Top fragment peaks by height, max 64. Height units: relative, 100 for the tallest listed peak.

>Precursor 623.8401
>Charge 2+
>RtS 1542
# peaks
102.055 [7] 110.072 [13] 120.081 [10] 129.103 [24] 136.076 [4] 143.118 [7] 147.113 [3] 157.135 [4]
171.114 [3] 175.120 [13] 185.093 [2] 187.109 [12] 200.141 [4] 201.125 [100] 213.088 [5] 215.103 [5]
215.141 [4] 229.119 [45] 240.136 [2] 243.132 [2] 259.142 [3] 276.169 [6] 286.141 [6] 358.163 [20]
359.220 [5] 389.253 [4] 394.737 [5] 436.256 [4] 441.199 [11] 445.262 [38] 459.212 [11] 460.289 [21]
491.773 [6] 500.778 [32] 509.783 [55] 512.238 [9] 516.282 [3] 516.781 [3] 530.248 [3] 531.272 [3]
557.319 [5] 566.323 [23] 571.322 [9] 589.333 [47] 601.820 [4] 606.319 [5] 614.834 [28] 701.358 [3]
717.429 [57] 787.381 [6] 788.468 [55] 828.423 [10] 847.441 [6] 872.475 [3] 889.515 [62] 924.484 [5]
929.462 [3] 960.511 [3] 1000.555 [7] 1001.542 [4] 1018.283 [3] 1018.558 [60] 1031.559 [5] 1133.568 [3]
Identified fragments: [(175.120, "y1 +R"), (276.169, "y2 +T"), (389.253, "y3 +L"), (460.289, "y4 +A"), (589.333, "y5 +E"), (717.429, "y6 +K"), (359.220, "y6 2+"), (788.468, "y7 +A"), (394.737, "y7 2+"), (889.515, "y8 +T"), (445.262, "y8 2+"), (1018.558, "y9 +E"), (509.783, "y9 2+"), (566.323, "y10 2+ +I"), (229.119, "b2 +DI"), (358.163, "b3 +E"), (459.212, "b4 +T"), (530.248, "b5 +A"), (787.381, "b7 +KE"), (259.142, "y2-NH3"), (571.322, "y5-H2O"), (436.256, "y8-H2O 2+"), (1000.555, "y9-H2O"), (500.778, "y9-H2O 2+"), (557.319, "y10-H2O 2+"), (441.199, "b4-H2O"), (512.238, "b5-H2O"), (201.125, "a2"), (614.834, "p-H2O 2+"), (200.141, "AK internal"), (215.141, "LT internal"), (102.055, "imm E")]
Best hit: DIETAKEALTR (0.99)
Mods: none | Molecular formula: C52H91N15O20 | Calculated monoisotopic mass: 1245.6565 Da | Mass error: +7.3 ppm

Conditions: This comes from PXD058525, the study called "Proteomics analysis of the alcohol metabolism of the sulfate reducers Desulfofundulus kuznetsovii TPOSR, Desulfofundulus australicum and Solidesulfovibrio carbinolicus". Sample conditions: material: cells; genotype: wild type; treatment: electron donor: methanol; dose: 20 mM; medium: sulfate basal medium with cobalt and vitamin B12; time: mid-exponential phase. Peptides were produced with trypsin as the protease. Spectra were recorded on Orbitrap Exploris 480 using HCD fragmentation.